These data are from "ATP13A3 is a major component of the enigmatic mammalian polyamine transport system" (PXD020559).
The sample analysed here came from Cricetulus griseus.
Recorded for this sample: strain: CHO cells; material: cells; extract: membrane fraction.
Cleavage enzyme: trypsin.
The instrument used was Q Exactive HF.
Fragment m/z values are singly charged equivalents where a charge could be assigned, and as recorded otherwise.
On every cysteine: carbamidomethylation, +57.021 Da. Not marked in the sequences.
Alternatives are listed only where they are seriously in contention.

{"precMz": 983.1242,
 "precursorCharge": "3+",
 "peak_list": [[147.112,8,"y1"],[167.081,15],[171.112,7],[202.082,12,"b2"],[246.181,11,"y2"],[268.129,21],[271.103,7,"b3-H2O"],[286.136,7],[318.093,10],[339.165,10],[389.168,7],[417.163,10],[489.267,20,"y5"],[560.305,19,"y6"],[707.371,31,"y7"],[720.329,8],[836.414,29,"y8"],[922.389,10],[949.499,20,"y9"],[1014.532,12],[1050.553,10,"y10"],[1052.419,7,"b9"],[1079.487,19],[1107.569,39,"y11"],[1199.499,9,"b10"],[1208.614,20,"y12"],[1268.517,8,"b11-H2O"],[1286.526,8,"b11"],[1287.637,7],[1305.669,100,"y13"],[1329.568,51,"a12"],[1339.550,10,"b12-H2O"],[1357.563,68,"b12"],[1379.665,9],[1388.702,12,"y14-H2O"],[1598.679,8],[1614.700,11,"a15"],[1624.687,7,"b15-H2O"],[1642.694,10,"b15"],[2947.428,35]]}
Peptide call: SNSFSDEREFSAPSTPTGTLEFAGGEVK
Assignment confidence: 99%
Next best: -
Modifications: none
Formula: C127H191N33O48
Calculated monoisotopic mass: 2946.3519 Da
Explained intensity: 73%
Cleavages seen: 16 of 27
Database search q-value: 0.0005
Observed mass: 2946.351 Da
Residues the ladder does not order: S1-N2, S3-E9, P13-T15, G24-E26